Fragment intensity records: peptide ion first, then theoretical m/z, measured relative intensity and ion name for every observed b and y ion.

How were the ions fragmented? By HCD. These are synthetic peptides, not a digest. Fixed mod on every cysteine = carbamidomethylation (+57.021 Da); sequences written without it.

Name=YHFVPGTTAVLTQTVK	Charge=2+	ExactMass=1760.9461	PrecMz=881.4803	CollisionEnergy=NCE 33
- 147.113 | 4 "y1"
- 246.181 | 2 "y2"
- 301.130 | 84 "b2"
- 347.229 | 3 "y3"
- 448.198 | 100 "b3"
- 475.287 | 3 "y4"
- 537.274 | 1 "b10^2+"
- 547.266 | 14 "b4"
- 576.335 | 8 "y5"
- 608.351 | 1 "y12^2+"
- 689.419 | 10 "y6"
- 788.488 | 4 "y7"
- 799.949 | 2 "y15^2+"
- 859.525 | 3 "y8"
- 960.572 | 2 "y9"
- 1061.620 | 1 "y10"
- 1073.542 | 2 "b10"
- 1118.642 | 3 "y11"
- 1215.694 | 57 "y12"
- 1314.763 | 7 "y13"
- 1461.831 | 9 "y14"
END

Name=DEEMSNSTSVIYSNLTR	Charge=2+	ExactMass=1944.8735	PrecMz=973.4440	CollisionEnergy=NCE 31
- 175.119 | 100 "y1"
- 245.077 | 78 "b2"
- 276.167 | 30 "y2"
- 374.119 | 70 "b3"
- 389.251 | 15 "y3"
- 503.294 | 10 "y4"
- 505.160 | 17 "b4"
- 590.326 | 31 "y5"
- 592.192 | 20 "b5"
- 753.389 | 54 "y6"
- 793.267 | 7 "b7"
- 851.409 | 5 "y15^2+"
- 866.473 | 54 "y7"
- 965.541 | 10 "y8"
- 1052.573 | 43 "y9"
- 1153.621 | 28 "y10"
- 1240.653 | 9 "y11"
- 1354.696 | 20 "y12"
- 1441.728 | 24 "y13"
- 1572.769 | 3 "y14"
END

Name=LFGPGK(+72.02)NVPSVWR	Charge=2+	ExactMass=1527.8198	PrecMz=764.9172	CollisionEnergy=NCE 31
- 175.119 | 41 "y1"
- 261.160 | 24 "b2"
- 318.181 | 11 "b3"
- 361.198 | 14 "y2"
- 415.234 | 6 "b4"
- 460.267 | 9 "y3"
- 535.287 | 1 "b10^2+"
- 547.299 | 3 "y4"
- 606.330 | 48 "y10^2+"
- 634.841 | 32 "y11^2+"
- 644.352 | 100 "y5"
- 672.372 | 3 "b6"
- 708.375 | 12 "y12^2+"
- 743.420 | 20 "y6"
- 857.463 | 63 "y7"
- 885.483 | 6 "b8"
- 982.536 | 4 "b9"
- 1057.579 | 11 "y8"
- 1114.600 | 20 "y9"
- 1211.653 | 14 "y10"
- 1268.675 | 12 "y11"
- 1415.743 | 1 "y12"
END

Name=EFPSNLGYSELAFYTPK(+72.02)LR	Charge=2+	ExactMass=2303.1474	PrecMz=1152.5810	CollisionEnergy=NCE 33
- 175.119 | 24 "y1"
- 277.118 | 5 "b2"
- 288.203 | 9 "y2"
- 585.372 | 60 "y4"
- 686.420 | 35 "y5"
- 688.330 | 5 "b6"
- 849.483 | 46 "y6"
- 996.551 | 60 "y7"
- 1014.525 | 4 "y17^2+"
- 1067.588 | 64 "y8"
- 1180.672 | 48 "y9"
- 1308.611 | 3 "b12"
- 1309.715 | 29 "y10"
- 1396.747 | 85 "y11"
- 1559.810 | 33 "y12"
- 1616.832 | 100 "y13"
- 1729.916 | 21 "y14"
- 1843.959 | 5 "y15"
- 1930.991 | 6 "y16"
END